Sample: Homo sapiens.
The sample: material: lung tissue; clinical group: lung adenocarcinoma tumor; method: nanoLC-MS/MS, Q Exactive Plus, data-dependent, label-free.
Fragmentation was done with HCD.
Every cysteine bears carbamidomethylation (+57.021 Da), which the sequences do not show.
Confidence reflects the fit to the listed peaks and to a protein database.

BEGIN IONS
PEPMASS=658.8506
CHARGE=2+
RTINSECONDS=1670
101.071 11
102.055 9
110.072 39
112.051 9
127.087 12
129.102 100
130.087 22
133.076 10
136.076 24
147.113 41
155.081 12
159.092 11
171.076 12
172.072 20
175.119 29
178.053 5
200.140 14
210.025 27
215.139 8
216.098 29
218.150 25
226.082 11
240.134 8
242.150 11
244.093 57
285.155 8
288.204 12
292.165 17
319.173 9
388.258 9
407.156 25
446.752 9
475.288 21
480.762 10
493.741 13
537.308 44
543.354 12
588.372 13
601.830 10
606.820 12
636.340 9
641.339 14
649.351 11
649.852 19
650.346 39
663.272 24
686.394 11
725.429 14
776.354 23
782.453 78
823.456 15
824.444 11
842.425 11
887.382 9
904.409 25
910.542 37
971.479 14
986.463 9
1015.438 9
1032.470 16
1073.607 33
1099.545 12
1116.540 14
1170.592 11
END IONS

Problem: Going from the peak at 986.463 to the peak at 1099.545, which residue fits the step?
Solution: Difference 113.082, in line with leucine or isoleucine (L/I) (residue mass 113.084).

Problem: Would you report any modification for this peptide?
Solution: None.

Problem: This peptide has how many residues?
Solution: A total of 12 residues.

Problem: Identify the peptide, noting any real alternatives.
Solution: NEYKGHLSGLAK, probability 0.99

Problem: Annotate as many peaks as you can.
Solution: 102.055 immonium E | 110.072 immonium H | 129.102 y1-H2O | 130.087 y1-NH3 | 136.076 immonium Y | 147.113 y1 | 200.140 y2-H2O | 216.098 a2 | 218.150 y2 | 226.082 b2-H2O | 242.150 GLA internal | 244.093 b2 | 292.165 YK internal | 388.258 y4 | 407.156 b3 | 475.288 y5 | 493.741 b9 2+ | 537.308 y10 2+ | 588.372 y6 | 601.830 y11 2+ | 649.852 p-H2O 2+ | 725.429 y7 | 782.453 y8 | 910.542 y9 | 986.463 b9 | 1073.607 y10 | 1099.545 b10 | 1170.592 b11

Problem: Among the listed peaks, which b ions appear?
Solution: b2, b3, b9, b10 and b11.

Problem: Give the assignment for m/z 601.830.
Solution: m/z 601.830, ion y11 2+, the last 11 residues (EYKGHLSGLAK), charge 2+.

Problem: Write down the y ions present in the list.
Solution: y1, y2, y4, y5, y6, y7, y8, y9, y10 and y11.

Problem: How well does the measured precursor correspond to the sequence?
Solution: Compared with the calculated m/z (658.8515), the error amounts to -1.4 ppm.